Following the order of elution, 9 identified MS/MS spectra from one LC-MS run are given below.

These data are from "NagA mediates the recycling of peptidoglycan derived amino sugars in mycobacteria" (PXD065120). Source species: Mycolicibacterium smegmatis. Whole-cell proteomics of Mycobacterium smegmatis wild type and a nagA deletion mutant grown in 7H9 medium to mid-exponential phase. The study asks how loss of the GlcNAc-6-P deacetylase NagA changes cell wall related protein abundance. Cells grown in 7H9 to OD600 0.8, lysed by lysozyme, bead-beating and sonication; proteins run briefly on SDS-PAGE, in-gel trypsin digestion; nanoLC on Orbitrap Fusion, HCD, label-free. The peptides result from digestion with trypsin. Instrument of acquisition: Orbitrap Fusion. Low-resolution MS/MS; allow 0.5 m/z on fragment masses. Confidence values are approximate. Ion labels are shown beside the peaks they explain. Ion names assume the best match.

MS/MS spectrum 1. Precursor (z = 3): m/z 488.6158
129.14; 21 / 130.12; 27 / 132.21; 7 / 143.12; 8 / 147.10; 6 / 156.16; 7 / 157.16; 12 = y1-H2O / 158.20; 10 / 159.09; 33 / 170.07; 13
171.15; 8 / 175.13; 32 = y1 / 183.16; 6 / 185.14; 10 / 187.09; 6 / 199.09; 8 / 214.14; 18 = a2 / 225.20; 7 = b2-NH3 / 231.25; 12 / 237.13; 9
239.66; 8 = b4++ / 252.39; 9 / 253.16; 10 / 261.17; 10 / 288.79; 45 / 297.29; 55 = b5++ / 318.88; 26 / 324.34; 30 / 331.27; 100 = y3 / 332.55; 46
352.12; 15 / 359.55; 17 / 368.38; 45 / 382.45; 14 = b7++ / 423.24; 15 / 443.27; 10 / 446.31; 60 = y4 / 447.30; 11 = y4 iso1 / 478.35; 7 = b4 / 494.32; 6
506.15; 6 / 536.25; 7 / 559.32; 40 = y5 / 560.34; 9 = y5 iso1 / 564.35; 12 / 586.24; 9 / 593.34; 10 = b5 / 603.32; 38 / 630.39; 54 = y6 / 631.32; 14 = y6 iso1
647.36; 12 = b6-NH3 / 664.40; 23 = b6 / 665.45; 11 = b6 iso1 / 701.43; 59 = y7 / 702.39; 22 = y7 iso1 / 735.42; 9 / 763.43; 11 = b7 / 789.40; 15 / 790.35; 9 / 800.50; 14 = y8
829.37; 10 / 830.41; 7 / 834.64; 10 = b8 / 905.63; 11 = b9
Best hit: KIVHDAVAAIDGVR (prob. 0.99)

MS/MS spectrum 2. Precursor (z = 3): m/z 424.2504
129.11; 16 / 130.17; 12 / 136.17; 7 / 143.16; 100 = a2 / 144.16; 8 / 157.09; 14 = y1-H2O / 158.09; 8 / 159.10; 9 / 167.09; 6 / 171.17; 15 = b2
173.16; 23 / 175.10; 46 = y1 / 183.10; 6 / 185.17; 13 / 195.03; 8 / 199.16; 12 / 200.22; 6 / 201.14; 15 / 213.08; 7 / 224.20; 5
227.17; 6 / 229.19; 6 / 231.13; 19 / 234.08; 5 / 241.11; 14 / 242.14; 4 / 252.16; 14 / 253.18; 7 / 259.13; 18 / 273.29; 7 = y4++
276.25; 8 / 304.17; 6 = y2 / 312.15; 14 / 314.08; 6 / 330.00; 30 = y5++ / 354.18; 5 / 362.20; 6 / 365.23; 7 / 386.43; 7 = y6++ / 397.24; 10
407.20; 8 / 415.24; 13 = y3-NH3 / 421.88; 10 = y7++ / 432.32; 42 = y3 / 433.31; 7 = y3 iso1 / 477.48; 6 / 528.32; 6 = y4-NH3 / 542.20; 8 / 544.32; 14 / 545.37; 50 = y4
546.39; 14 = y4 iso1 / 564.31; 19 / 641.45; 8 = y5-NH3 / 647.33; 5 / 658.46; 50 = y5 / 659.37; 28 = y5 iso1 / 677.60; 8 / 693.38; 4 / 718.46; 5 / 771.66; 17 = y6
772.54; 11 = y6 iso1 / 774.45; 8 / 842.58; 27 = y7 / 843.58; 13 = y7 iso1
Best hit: AVEEALLIKER (prob. 0.99)

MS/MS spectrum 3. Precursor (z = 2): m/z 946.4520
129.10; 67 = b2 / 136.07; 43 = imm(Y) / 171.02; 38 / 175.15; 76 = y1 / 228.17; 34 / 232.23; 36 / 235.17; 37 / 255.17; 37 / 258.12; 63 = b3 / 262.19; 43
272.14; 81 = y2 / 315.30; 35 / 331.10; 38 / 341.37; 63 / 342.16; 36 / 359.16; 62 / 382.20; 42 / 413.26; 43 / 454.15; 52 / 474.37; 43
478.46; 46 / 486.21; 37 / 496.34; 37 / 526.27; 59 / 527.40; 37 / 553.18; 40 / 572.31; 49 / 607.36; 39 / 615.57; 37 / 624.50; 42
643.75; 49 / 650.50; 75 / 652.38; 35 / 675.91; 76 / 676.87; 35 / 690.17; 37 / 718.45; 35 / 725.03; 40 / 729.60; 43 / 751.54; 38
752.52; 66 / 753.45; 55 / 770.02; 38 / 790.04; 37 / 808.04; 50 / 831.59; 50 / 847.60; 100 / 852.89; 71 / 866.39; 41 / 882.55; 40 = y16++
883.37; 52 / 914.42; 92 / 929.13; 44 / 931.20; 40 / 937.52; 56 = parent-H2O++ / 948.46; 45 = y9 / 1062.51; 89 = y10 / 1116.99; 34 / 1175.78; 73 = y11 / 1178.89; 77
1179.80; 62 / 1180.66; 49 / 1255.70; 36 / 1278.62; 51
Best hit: AGEVNM(+15.99)VINTPYGNSGPR (prob. 0.90)

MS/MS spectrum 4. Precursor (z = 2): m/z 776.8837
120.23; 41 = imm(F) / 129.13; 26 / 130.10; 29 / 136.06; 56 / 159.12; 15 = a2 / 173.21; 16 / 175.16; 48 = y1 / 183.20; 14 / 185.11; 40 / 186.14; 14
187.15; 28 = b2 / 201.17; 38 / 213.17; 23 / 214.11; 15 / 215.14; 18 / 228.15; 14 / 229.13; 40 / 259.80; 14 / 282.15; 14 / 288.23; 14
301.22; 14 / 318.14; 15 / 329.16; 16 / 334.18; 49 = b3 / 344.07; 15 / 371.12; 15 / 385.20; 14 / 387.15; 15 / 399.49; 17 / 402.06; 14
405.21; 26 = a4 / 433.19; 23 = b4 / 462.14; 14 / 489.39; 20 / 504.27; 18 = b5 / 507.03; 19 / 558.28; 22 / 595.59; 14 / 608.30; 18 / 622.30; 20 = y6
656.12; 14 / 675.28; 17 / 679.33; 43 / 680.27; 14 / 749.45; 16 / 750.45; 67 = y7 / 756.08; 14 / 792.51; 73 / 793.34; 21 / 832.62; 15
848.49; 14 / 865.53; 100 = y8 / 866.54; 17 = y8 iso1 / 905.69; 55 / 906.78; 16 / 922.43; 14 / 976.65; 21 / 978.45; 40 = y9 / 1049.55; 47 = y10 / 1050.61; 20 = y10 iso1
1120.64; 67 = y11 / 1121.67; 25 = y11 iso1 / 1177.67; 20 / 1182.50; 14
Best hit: ADFVAAIDQGTTSTR (prob. 0.99)

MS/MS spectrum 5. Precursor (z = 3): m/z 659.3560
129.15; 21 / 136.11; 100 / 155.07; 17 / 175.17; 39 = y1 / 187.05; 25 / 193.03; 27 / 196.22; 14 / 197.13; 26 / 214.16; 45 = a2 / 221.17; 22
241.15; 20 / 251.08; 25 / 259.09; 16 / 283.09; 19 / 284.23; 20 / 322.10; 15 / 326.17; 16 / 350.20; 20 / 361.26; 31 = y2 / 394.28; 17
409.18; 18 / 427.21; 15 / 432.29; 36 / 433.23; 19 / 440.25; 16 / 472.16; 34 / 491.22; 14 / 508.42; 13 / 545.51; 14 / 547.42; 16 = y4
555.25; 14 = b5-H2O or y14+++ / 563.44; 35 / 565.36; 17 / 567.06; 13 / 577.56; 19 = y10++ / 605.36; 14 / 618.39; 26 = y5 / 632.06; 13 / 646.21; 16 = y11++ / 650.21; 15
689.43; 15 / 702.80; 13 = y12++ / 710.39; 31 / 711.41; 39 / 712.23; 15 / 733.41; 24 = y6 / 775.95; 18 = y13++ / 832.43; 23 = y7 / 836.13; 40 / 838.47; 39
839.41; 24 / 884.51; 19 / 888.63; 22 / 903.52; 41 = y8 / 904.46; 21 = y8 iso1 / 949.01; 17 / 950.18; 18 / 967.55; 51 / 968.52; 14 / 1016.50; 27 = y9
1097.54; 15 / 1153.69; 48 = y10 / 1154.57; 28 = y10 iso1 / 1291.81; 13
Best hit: QLALM(+15.99)IHHLAVDAVSWR (prob. 0.99)

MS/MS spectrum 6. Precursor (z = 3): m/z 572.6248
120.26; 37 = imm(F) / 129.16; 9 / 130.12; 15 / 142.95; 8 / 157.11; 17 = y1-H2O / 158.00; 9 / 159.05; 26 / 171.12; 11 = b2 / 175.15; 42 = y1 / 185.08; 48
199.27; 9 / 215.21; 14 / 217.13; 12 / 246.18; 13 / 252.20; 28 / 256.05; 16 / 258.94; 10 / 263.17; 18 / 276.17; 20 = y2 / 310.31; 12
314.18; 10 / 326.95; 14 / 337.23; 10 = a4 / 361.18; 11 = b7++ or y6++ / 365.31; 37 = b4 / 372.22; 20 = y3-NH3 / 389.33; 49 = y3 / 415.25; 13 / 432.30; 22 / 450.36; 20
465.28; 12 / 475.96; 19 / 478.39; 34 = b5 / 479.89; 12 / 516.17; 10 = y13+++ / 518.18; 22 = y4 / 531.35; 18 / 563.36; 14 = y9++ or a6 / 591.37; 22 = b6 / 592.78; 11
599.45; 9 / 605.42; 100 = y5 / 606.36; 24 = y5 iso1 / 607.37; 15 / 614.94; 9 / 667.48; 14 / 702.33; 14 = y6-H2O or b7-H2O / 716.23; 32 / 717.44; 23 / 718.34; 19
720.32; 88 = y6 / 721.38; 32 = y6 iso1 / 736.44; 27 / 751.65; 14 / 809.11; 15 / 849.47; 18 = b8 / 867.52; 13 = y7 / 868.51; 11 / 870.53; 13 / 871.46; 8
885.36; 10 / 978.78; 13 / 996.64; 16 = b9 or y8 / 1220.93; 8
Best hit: IGGHLLEEFDSELTR (prob. 0.99)

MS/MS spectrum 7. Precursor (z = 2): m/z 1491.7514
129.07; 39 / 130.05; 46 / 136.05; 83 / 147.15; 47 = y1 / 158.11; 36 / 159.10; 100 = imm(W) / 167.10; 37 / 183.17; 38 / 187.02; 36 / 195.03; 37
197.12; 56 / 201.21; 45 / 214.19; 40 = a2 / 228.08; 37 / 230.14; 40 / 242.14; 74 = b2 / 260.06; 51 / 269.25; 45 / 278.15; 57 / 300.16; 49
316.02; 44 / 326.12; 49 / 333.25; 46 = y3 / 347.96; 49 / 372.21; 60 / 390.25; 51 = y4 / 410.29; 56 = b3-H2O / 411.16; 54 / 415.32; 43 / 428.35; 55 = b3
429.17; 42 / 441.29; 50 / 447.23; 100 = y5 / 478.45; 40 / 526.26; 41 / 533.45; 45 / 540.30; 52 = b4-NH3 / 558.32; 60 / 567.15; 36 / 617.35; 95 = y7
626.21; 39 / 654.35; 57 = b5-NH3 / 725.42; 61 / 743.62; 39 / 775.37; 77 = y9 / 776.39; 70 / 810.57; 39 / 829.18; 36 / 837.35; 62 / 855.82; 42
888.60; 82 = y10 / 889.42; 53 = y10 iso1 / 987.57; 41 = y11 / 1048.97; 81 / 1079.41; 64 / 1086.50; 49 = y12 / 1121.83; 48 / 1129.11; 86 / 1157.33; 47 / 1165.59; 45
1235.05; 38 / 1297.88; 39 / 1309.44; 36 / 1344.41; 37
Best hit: QLWENAGAPEVDPDRFAVVIGTGLGGGEK (prob. 0.90)

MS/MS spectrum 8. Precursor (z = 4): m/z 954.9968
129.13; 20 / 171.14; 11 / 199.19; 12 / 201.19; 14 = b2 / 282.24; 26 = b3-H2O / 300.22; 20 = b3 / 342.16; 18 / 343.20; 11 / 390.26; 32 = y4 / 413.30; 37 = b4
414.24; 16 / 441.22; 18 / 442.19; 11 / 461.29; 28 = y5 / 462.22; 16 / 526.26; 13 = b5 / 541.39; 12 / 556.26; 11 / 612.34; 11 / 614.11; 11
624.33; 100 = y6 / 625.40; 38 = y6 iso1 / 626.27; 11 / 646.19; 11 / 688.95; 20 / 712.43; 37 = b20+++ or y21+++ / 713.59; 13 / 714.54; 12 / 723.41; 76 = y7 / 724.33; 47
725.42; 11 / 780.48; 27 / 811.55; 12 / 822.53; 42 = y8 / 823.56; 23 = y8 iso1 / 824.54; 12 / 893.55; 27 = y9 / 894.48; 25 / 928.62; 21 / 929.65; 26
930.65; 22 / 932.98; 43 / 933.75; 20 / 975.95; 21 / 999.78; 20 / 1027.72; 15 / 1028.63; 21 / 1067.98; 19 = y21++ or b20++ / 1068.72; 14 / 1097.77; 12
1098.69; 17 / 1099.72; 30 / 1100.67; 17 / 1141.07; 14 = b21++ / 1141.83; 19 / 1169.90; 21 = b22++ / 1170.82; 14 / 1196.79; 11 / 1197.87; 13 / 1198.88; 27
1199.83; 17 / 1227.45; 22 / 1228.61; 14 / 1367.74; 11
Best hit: ISVLIKDTELDKAVSALHEAFGLGGDDEAVVYAGTGR (prob. 0.99)

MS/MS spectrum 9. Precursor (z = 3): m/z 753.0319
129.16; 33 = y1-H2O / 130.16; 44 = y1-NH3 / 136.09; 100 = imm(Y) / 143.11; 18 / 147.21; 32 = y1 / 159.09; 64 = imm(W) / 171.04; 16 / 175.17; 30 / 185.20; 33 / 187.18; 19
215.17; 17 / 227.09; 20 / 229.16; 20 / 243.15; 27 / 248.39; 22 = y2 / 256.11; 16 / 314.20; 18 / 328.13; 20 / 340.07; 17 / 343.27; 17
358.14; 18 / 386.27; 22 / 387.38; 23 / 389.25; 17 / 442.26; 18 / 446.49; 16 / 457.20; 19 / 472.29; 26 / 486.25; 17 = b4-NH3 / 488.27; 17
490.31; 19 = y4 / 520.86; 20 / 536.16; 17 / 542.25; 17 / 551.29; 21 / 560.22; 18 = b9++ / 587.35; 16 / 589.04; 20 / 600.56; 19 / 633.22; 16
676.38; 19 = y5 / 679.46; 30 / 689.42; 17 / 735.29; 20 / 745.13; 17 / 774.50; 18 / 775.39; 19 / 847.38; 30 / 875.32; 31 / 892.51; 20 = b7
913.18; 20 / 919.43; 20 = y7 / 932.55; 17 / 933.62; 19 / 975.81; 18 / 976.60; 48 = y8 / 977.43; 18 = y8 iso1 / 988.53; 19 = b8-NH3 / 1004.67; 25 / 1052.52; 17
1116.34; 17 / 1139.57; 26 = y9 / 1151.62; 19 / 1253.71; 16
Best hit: WDNSFLEILYGNEWELTK (prob. 0.90)